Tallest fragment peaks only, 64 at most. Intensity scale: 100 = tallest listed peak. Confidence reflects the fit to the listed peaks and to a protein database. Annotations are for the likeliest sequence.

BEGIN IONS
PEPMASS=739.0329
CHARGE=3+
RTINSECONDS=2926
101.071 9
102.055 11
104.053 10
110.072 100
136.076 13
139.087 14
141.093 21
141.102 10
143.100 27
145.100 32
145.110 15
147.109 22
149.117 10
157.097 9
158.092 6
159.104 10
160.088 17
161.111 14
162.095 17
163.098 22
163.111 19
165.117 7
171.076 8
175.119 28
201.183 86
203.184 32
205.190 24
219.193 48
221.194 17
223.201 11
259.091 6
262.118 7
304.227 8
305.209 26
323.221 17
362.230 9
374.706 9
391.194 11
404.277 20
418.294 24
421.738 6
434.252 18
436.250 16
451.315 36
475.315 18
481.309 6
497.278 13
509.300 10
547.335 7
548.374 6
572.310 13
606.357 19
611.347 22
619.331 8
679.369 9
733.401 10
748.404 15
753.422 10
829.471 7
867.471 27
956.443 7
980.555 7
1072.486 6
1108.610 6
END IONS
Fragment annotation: y(1) +R = 175.119; y(4)²⁺ +EMK(+304.21) = 434.252; y(6)²⁺ +FE = 572.310; b(1) +(+304.21)-M = 436.250; b(7) = 1072.486; y(1)-NH3 = 158.092; a(2) = 509.300; imm E = 102.055; imm M = 104.053; cleaved tag = 305.209
Best match: (+304.21)-MTGSEFDFEEMK(+304.21)R (prob. 0.90)
Mods: an iTRAQ 8-plex tag on the N-terminus and an iTRAQ 8-plex tag on K12 | Elemental formula: C82[13C]14H151N23[15N]2O30S2 | Error: -6.4 ppm | Intensity explained: 13% | Bonds covered: 4 of 12 | Source protein: Rab GDP dissociation inhibitor beta (GDI2, P50395) | Observed mass: 2214.077 Da

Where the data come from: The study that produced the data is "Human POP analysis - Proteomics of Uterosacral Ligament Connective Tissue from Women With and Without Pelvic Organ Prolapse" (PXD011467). Material from Homo sapiens was analysed. Sample conditions: material: uterosacral ligament connective tissue. The proteins were cleaved with trypsin. For these measurements the instrument was Q Exactive.